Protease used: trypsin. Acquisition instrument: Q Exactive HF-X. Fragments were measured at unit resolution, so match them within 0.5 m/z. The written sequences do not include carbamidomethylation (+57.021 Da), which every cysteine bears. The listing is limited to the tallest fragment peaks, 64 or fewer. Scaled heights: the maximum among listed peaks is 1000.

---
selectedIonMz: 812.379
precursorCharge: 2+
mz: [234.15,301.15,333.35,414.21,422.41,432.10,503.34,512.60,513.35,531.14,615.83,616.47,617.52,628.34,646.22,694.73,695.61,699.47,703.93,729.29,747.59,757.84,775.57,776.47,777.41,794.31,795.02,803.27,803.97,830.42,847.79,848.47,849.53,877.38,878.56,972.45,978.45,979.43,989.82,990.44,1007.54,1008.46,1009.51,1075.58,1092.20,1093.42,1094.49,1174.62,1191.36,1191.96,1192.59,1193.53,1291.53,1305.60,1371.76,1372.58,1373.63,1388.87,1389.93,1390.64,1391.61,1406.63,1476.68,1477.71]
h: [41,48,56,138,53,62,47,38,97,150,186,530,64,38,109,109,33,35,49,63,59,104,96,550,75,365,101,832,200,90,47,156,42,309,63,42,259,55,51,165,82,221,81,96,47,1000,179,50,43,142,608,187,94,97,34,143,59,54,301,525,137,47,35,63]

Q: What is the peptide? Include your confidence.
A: GCTIVDTTCPWVSK
Certainty: near certain, 99%

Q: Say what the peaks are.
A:
ion	m/z
y2	234.15
b3-H2O	301.15
y3	333.35
b4-H2O	414.21
b4	432.10
a5	503.34
b5-H2O	513.35
b5	531.14
y5	616.47
y5 iso1	617.52
b6-H2O	628.34
b6	646.22
y12++	703.93
b7-H2O	729.29
b7	747.59
y6	776.47
y6 iso1	777.41
precursor-H2O++	803.27
b8-H2O	830.42
b8	848.47
b8 iso1	849.53
y7	877.38
y7 iso1	878.56
y8	978.45
y8 iso1	979.43
b9-H2O	990.44
b9	1008.46
b9 iso1	1009.51
y9-H2O	1075.58
y9	1093.42
y9 iso1	1094.49
y10-H2O	1174.62
y10	1192.59
y10 iso1	1193.53
b11	1291.53
y11	1305.60
b12-H2O	1372.58
b12-H2O iso1	1373.63
y12-H2O	1388.87
b12	1390.64
b12 iso1	1391.61
y12	1406.63
b13	1477.71